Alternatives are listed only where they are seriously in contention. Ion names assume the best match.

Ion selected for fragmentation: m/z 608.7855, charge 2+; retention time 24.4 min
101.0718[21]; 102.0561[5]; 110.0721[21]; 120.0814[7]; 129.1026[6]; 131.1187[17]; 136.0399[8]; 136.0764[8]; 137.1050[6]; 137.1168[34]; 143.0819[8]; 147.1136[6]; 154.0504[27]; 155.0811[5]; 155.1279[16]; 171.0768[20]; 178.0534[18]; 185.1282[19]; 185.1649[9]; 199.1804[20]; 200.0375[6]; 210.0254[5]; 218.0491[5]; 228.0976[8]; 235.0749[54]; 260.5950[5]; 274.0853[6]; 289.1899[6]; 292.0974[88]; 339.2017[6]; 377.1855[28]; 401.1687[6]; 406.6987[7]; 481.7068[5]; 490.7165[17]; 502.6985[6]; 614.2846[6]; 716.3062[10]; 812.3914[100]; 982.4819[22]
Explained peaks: {"y1+ +K(+8.01)": 155.1279, "y5+": 614.2846, "y7+ +PT": 812.3914, "y7++": 406.6987, "y9+ +GL": 982.4819, "b2+ +SM(+15.99)": 235.0749, "b3+ +G": 292.0974, "y1-H2O+": 137.1168, "b2-CH4SO+": 171.0768, "b3-CH4SO+": 228.0976, "b3-H2O+": 274.0853, "PTSD internal": 401.1687, "imm Q": 101.0718, "imm E": 102.0561}
Ranked matches: {"SM(+15.99)GLPTSDEQK(+8.01)": 0.99}
Error: +2.6 ppm
Explained intensity: 58%
Cleavages seen: 5 of 10
From protein: Nuclear migration protein nudC (NUDC, Q9Y266)
Position in protein: 298-308
Order not fixed by the main ion series: S1-M2, P5-T6, S7-Q10

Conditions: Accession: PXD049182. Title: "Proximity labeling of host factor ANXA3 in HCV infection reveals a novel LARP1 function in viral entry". Recorded for this sample: organism: Homo sapiens; hepatitis C virus; strain: Huh7.5; material: cell lysate streptavidin pull-down; extract: biotinylated proteins, streptavidin enrichment, in-gel trypsin digest. Cleaved with trypsin. Which instrument and fragmentation? Q Exactive and HCD.